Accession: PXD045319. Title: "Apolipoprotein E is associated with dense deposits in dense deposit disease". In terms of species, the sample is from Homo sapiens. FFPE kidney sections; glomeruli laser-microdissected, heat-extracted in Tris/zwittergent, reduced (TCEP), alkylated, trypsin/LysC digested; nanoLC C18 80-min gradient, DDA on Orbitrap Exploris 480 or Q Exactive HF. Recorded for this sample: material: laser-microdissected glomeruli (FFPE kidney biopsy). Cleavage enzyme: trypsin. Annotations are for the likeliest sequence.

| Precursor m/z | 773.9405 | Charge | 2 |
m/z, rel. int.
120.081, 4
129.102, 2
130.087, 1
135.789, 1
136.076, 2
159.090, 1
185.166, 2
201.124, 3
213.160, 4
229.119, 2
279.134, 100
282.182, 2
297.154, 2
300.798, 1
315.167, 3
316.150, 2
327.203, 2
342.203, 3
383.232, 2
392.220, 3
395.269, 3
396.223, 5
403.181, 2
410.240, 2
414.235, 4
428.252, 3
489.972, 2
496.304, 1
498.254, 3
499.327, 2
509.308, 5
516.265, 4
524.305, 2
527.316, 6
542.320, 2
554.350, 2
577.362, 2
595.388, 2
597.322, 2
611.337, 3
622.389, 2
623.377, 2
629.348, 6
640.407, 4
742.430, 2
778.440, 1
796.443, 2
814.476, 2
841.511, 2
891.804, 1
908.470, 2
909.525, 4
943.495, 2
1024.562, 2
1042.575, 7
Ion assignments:
ion	m/z
y2	279.134
y3	392.220
b2	213.160
b3	327.203
b4	414.235
b5	527.316
b6	640.407
b8	814.476
b10	1042.575
b4-H2O	396.223
b5-H2O	509.308
b6-H2O	622.389
b6-NH3	623.377
b8-H2O	796.443
b9-H2O	909.525
b10-H2O	1024.562
a2	185.166
a5	499.327
int(SI)	201.124
int(LD)	229.119
int(LNS-H2O)	297.154
int(LNS)	315.167
int(SLD)	316.150
int(LDL)	342.203
int(SSLD)	403.181
int(LNSI)	428.252
Imm-Y	136.076
First choice: VLNSIISSLDLLPY (0.99)
Matched intensity: 75% | Bond coverage: 9 of 13 | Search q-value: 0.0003 | Protein match: Ras GTPase-activating-like protein IQGAP2 (IQGAP2, Q13576) | Location: 1058-1071 | Neutral mass: 1545.866 Da | Order not shown by the fragments: V1-L2, L9-D10, P13-Y14